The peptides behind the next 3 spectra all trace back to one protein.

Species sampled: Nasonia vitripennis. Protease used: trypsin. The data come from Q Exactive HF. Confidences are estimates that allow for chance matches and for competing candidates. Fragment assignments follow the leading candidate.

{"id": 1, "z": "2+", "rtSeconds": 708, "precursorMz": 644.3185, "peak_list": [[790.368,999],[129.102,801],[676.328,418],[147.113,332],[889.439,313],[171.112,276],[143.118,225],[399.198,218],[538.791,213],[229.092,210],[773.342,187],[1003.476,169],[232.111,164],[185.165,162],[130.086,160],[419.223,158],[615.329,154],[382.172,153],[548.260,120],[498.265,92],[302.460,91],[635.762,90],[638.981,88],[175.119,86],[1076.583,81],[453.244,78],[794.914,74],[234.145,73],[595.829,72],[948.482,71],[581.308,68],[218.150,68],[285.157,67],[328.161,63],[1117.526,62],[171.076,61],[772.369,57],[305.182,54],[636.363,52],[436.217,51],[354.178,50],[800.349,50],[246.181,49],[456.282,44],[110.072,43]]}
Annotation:
  129.102 y1-H2O
  130.086 y1-NH3
  143.118 a2
  147.113 y1
  171.112 b2
  229.092 int(NN)
  234.145 y2
  285.157 b3
  305.182 y3
  328.161 int(NNV)
  382.172 b4-NH3
  399.198 b4
  419.223 y4
  436.217 y9-H2O++
  498.265 b5
  548.260 y5
  676.328 y7
  772.369 y8-H2O
  773.342 y8-NH3
  790.368 y8
  889.439 y9
  1003.476 y10
  1117.526 y11
Interpretation: VANNVNGAENASK
Confidence: 99%
Alternatives: none

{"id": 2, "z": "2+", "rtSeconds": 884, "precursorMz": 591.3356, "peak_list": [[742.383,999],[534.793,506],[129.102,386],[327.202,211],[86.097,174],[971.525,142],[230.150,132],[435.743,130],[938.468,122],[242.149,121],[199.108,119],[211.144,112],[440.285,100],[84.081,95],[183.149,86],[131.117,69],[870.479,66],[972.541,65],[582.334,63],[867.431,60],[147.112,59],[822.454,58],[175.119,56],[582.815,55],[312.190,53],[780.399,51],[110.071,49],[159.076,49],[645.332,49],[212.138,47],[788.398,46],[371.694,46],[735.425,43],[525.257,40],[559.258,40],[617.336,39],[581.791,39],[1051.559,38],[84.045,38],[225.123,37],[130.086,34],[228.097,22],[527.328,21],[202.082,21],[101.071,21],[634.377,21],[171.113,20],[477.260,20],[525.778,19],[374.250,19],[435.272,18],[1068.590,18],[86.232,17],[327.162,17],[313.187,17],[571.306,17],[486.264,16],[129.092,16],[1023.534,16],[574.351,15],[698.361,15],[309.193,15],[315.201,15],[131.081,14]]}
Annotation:
  84.081 imm K-NH3
  86.097 imm L/I
  131.081 int(GT-CO)
  159.076 int(GT)
  171.113 int(PT-CO)
  175.119 y1
  183.149 a2
  199.108 int(PT)
  211.144 b2
  212.138 int(TK-H2O)
  230.150 int(TK)
  309.193 int(PTK-H2O)
  312.190 b3
  327.202 int(PTK)
  371.694 y7++
  435.743 y8++
  440.285 b4
  477.260 y9-H2O++
  486.264 y9++
  534.793 y10++
  582.334 precursor-H2O++
  582.815 precursor-NH3++
  645.332 y6
  742.383 y7
  870.479 y8
  971.525 y9
  1051.559 y10-NH3
  1068.590 y10
Interpretation: IPTKPGTNTPR
Confidence: 99%
Alternatives: none
Likely co-fragmented peptide: LQASYAGDKAR/2 at m/z 590.31, with b2 242.149, b3 313.187, y3 374.250, y6 617.336, y7 780.399, y8 867.431, y9 938.468

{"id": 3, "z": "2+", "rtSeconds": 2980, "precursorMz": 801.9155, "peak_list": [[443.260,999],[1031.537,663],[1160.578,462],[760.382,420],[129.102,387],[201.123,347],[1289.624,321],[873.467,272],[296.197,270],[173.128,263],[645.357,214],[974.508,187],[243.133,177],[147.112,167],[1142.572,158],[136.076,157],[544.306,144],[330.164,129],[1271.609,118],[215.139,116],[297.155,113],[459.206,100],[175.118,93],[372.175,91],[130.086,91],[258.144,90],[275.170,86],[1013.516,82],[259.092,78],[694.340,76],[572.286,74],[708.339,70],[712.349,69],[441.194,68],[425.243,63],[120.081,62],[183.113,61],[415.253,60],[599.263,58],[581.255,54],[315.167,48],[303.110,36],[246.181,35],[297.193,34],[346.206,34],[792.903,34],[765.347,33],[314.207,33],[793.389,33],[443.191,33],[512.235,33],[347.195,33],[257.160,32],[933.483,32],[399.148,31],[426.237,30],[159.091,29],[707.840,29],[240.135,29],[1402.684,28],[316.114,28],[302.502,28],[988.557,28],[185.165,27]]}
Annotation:
  129.102 y1-H2O
  130.086 y1-NH3
  147.112 y1
  173.128 a2
  183.113 b2-H2O
  201.123 b2
  215.139 int(TI)
  243.133 int(IE)
  257.160 y2-H2O
  258.144 y2-NH3
  259.092 int(EE)
  275.170 y2
  296.197 b3-H2O
  297.155 int(PAQ)
  314.207 b3
  316.114 int(EEG)
  330.164 int(SIE)
  346.206 y3
  372.175 y7-NH3++
  425.243 b4-H2O
  426.237 y4-NH3
  443.260 y4
  459.206 int(SIEE)
  544.306 y5
  572.286 b5
  645.357 y6
  712.349 b7-H2O
  760.382 y7
  792.903 precursor-H2O++
  793.389 precursor-NH3++
  873.467 y8
  974.508 y9
  1013.516 y10-H2O
  1031.537 y10
  1142.572 b11-H2O
  1160.578 b11
  1271.609 y12-H2O
  1289.624 y12
  1402.684 y13
Interpretation: LSIEEGTIDTTPAQK
Confidence: 99%
Alternatives: none

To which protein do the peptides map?
RRM domain-containing protein (A0A7M7H1Y0).

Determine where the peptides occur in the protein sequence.
VANNVNGAENASK (56-68), LSIEEGTIDTTPAQK (180-194), IPTKPGTNTPR (476-486).

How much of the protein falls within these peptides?
The protein has 573 residues and they cover 39 of them (7%).